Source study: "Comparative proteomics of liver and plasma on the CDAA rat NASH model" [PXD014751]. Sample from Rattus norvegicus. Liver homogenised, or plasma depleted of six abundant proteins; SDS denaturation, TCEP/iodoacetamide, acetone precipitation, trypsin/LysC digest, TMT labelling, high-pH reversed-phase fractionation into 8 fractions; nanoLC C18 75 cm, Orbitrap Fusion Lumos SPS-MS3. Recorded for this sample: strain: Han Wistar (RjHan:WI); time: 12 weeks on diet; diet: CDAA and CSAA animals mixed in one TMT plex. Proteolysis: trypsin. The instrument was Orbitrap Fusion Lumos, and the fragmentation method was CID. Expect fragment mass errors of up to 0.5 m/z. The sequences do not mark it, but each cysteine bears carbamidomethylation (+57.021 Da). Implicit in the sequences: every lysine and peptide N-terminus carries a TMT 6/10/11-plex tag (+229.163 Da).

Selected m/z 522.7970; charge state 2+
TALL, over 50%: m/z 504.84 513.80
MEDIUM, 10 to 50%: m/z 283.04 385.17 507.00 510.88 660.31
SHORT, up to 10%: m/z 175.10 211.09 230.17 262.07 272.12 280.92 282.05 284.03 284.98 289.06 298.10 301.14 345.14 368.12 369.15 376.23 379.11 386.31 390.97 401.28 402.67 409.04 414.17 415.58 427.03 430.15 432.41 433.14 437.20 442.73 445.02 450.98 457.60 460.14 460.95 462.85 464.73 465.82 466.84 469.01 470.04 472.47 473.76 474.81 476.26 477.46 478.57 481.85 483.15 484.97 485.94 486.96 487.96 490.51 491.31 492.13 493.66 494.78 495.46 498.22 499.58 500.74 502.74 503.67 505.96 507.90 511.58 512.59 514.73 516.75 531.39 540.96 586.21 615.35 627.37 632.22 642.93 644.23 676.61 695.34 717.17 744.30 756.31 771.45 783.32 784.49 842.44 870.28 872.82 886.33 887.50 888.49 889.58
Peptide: AETEPLR (prob. 0.90)
Mods: only the fixed ones
Elemental formula: C42[13C]4H78N11[15N]O15
Monoisotopic mass: 1043.5814 Da
Precursor mass error: -1.9 ppm
Explained intensity: 28%
Bonds covered: 4 of 6
Source protein: Glutamate-rich 5 (Erich5, F1M6T7)
Position in protein: 161-167
Taxon: Rattus norvegicus
Measured neutral mass: 1043.579 Da
Fragment annotation: y1+ = 175.10 | b1+ = 301.14 | y3-NH3+ = 368.12 | y3+ = 385.17 | y3+ isotope = 386.31 | b2+ = 430.15 | precursor-H2O++ = 513.80 | y5+ = 615.35 | b4+ = 660.31 | y6+ = 744.30 | b6+ = 870.28